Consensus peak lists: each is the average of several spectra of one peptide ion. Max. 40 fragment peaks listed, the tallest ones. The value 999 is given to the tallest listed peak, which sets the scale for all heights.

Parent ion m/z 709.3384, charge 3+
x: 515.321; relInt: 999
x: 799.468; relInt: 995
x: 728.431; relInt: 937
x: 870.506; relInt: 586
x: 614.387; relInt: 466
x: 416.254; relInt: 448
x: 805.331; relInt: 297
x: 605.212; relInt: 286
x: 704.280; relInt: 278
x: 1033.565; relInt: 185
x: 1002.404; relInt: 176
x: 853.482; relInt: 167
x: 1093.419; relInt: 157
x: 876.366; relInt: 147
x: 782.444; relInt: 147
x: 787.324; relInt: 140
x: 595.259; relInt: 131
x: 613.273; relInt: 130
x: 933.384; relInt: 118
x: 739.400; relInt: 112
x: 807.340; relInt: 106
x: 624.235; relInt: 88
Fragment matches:
y3	416.254
y4	515.321
y5	614.387
y6	728.431
y7	799.468
y8	870.506
y9	1033.565
b5	605.212
b6	704.280
b7	805.331
b8	876.366
b9	933.384
b10	1093.419
y7-NH3	782.444
y8-NH3	853.482
b7-H2O	787.324
Best match: SIEDC(cam)VTAGC(cam)YAANVVIQR, probability 99%
Modified residues: carbamidomethylation on C5 and carbamidomethylation on C10 | Molecular formula: C88H144N26O31S2 | Theoretical neutral mass: 2124.9932 Da | Bond coverage: 12 of 18

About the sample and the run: The sample was obtained from Zea mays. MS2 fragmentation method: CID.